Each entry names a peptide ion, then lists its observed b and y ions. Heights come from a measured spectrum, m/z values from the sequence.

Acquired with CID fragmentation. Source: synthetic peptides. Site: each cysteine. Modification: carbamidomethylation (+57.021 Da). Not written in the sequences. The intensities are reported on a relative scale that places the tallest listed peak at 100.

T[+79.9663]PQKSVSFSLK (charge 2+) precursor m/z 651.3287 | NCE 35
1155.54:3 "b10"
1120.64:2 "y10"
1023.58:2 "y9"
955.43:1 "b8"
895.52:43 "y8"
767.43:18 "y7"
721.33:2 "b6"
680.40:3 "y6"
622.26:2 "b5"
581.33:11 "y5"
578.28:1 "b10²⁺"
560.82:100 "y10²⁺"
535.23:2 "b4"
521.73:1 "b9²⁺"
512.30:58 "y9²⁺"
494.30:4 "y4"
448.27:2 "y8²⁺"
407.13:1 "b3"
347.23:3 "y3"
291.17:1 "y5²⁺"
260.20:3 "y2"

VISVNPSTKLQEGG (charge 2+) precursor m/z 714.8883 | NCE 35
1216.62:17 "y12"
1167.67:51 "b11"
1129.58:6 "y11"
1039.61:26 "b10"
1030.52:52 "y10"
926.53:7 "b9"
916.47:100 "y9"
819.42:7 "y8"
798.44:4 "b8"
732.39:4 "y7"
697.39:43 "b7"
677.37:32 "b13²⁺"
665.35:4 "y13²⁺"
648.86:78 "b12²⁺"
631.34:20 "y6"
610.36:5 "b6"
608.81:21 "y12²⁺"
584.34:21 "b11²⁺"
565.30:10 "y11²⁺"
520.31:4 "b10²⁺"
515.76:14 "y10²⁺"
513.30:36 "b5"
503.25:5 "y5"
463.77:2 "b9²⁺"
458.74:3 "y9²⁺"
410.21:1 "y8²⁺"
399.26:5 "b4"
390.16:6 "y4"
300.19:5 "b3"
262.10:8 "y3"
213.16:3 "b2"

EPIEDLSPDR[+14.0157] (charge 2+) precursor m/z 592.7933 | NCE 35
996.45:2 "b9"
958.48:3 "y8"
845.40:21 "y7"
784.37:2 "b7"
716.36:31 "y6"
697.34:4 "b6"
601.33:27 "y5"
584.26:12 "b5"
528.27:3 "y9²⁺"
488.25:100 "y4"
479.75:17 "y8²⁺"
423.20:4 "y7²⁺"
401.21:76 "y3"
358.68:7 "y6²⁺"
340.19:2 "b3"
304.16:2 "y2"
227.10:1 "b2"
189.13:5 "y1"

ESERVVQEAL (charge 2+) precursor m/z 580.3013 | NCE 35
1028.50:4 "b9"
957.46:5 "b8"
828.42:6 "b7"
700.36:6 "b6"
601.29:2 "b5"
559.31:3 "y5"
515.78:15 "y9²⁺"
514.75:100 "b9²⁺"
502.23:1 "b4"
479.24:18 "b8²⁺"
460.24:5 "y4"
332.18:3 "y3"
203.14:2 "y2"

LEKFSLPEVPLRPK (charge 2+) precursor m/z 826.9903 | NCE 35
1410.85:2 "y12"
1409.82:3 "b12"
1282.75:11 "y11"
1135.68:19 "y10"
1048.65:11 "y9"
1043.58:17 "b9"
944.51:3 "b8"
935.57:100 "y8"
838.51:2 "y7"
815.47:1 "b7"
770.45:2 "y13²⁺"
753.94:2 "b13²⁺"
718.41:35 "b6"
709.47:11 "y6"
705.93:17 "y12²⁺"
641.88:4 "y11²⁺"
610.40:33 "y5"
605.33:4 "b5"
518.30:8 "b4"
472.76:2 "b8²⁺"
468.29:1 "y8²⁺"
371.23:2 "b3"

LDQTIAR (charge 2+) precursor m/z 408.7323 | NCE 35
703.37:23 "y6"
642.35:4 "b6"
588.35:100 "y5"
571.31:16 "b5"
460.29:54 "y4"
458.22:11 "b4"
359.24:30 "y3"
357.18:23 "b3"
352.19:7 "y6²⁺"
294.68:42 "y5²⁺"
246.16:37 "y2"
229.12:55 "b2"
175.12:16 "y1"

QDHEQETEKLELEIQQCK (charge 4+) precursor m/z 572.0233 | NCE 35
997.39:3 "b8"
861.91:11 "b14²⁺"
824.42:2 "y13²⁺"
805.39:100 "y6"
767.30:1 "b6"
759.90:4 "y12²⁺"
740.85:15 "b12²⁺"
713.66:4 "b17³⁺"
709.37:2 "y11²⁺"
684.31:10 "b11²⁺"
676.34:22 "y5"
660.32:2 "b16³⁺"
635.65:1 "y15³⁺"
619.79:2 "b10²⁺"
617.63:2 "b15³⁺"
563.26:87 "y4"
549.95:1 "y13³⁺"
537.25:26 "b13³⁺"
510.19:2 "b4"
499.20:2 "b8²⁺"
494.24:5 "b12³⁺"
459.74:1 "y7²⁺"
435.20:18 "y3"
403.20:2 "y6²⁺"
384.15:2 "b6²⁺"
338.68:17 "y5²⁺"
307.14:3 "y2"
282.13:5 "y4²⁺"

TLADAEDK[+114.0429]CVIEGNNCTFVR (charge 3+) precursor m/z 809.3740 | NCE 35
1459.67:5 "b12"
1330.63:14 "b11"
1308.64:1 "y11"
1217.55:23 "b10"
1209.57:17 "y10"
1163.03:3 "y19²⁺"
1126.50:21 "b19²⁺"
1118.48:14 "b9"
1106.49:100 "y18²⁺"
1096.48:55 "y9"
1076.97:15 "b18²⁺"
1070.97:27 "y17²⁺"
1013.46:21 "y16²⁺"
1003.43:20 "b17²⁺"
977.94:18 "y15²⁺"
967.44:92 "y8"
958.45:15 "b8"
952.91:15 "b16²⁺"
913.42:21 "y14²⁺"
910.42:24 "y7"
872.89:12 "b15²⁺"
855.91:19 "y13²⁺"
815.87:2 "b14²⁺"
796.38:25 "y6"
758.85:13 "b13²⁺"
734.84:26 "y12²⁺"
730.34:39 "b12²⁺"
716.31:17 "b7"
682.33:23 "y5"
665.82:13 "b11²⁺"
654.82:7 "y11²⁺"
609.28:17 "b10²⁺"
605.29:26 "y10²⁺"
601.28:18 "b6"
559.74:7 "b9²⁺"
548.75:11 "y9²⁺"
522.30:22 "y4"
484.22:9 "y8²⁺"
479.73:2 "b8²⁺"
472.24:6 "b5"
455.71:6 "y7²⁺"
421.26:16 "y3"
401.20:8 "b4"
398.69:2 "y6²⁺"
341.67:2 "y5²⁺"
286.18:7 "b3"
274.19:9 "y2"

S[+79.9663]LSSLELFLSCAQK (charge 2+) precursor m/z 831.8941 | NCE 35
1516.68:8 "b13"
1388.62:2 "b12"
1382.70:5 "y12"
1317.58:2 "b11"
1295.67:11 "y11"
1208.63:9 "y10"
1157.55:8 "b10"
1095.55:46 "y9"
1070.52:5 "b9"
966.51:47 "y8"
957.43:4 "b8"
853.42:66 "y7"
810.36:7 "b7"
706.36:65 "y6"
697.28:27 "b6"
691.85:7 "y12²⁺"
593.27:100 "y5"
568.24:2 "b5"
548.28:1 "y9²⁺"
506.24:53 "y4"
455.15:1 "b4"
368.12:4 "b3"
346.21:8 "y3"
281.09:4 "b2"
275.17:2 "y2"

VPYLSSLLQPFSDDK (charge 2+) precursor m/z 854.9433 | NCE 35
1562.77:4 "b14"
1512.76:10 "y13"
1447.75:4 "b13"
1349.69:16 "y12"
1332.72:2 "b12"
1245.69:6 "b11"
1236.61:47 "y11"
1149.58:22 "y10"
1062.55:14 "y9"
1001.57:49 "b9"
949.46:42 "y8"
873.51:12 "b8"
836.38:34 "y7"
805.41:30 "y14²⁺"
760.42:12 "b7"
708.32:100 "y6"
647.34:3 "b6"
611.27:4 "y5"
560.31:5 "b5"
473.28:8 "b4"
464.20:6 "y4"
377.17:2 "y3"
360.19:4 "b3"
262.14:3 "y2"

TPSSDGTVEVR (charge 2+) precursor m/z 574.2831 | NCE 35
1046.51:2 "y10"
973.45:4 "b10"
949.46:71 "y9"
874.38:23 "b9"
862.43:40 "y8"
775.39:46 "y7"
745.34:4 "b8"
660.37:66 "y6"
646.27:2 "b7"
603.35:13 "y5"
545.22:4 "b6"
523.76:100 "y10²⁺"
502.30:21 "y4"
488.20:28 "b5"
475.23:9 "y9²⁺"
403.23:19 "y3"
373.17:4 "b4"
286.14:5 "b3"
274.19:51 "y2"
199.11:19 "b2"
175.12:7 "y1"

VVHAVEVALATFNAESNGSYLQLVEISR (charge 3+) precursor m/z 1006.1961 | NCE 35
1779.89:1 "y16"
1665.84:2 "y15"
1594.81:5 "y14"
1465.76:6 "y13"
1422.77:15 "b14"
1421.73:2 "b27²⁺"
1378.73:55 "y12"
1351.74:5 "b13"
1321.68:27 "b25²⁺"
1305.67:3 "y24²⁺"
1264.69:23 "y11"
1257.16:55 "b24²⁺"
1237.69:4 "b12"
1207.67:22 "y10"
1151.08:2 "b22²⁺"
1142.08:12 "y21²⁺"
1120.64:17 "y9"
1090.63:8 "b11"
1087.05:19 "b21²⁺"
1030.51:7 "b20²⁺"
989.58:98 "b10"
963.98:13 "y17²⁺"
957.57:51 "y8"
948.98:4 "b19²⁺"
918.54:15 "b9"
905.46:19 "b18²⁺"
890.45:57 "y16²⁺"
876.95:2 "b17²⁺"
844.49:30 "y7"
833.43:1 "y15²⁺"
819.93:4 "b16²⁺"
805.46:8 "b8"
797.91:5 "y14²⁺"
776.41:2 "b15²⁺"
734.42:8 "b7"
733.39:6 "y13²⁺"
716.43:52 "y6"
711.89:5 "b14²⁺"
689.87:1 "y12²⁺"
635.35:10 "b6"
632.85:3 "y11²⁺"
619.35:1 "b12²⁺"
604.34:14 "y10²⁺"
603.35:26 "y5"
545.82:6 "b11²⁺"
506.31:10 "b5"
504.28:100 "y4"
479.29:1 "y8²⁺"
407.24:2 "b4"
375.24:30 "y3"
336.20:3 "b3"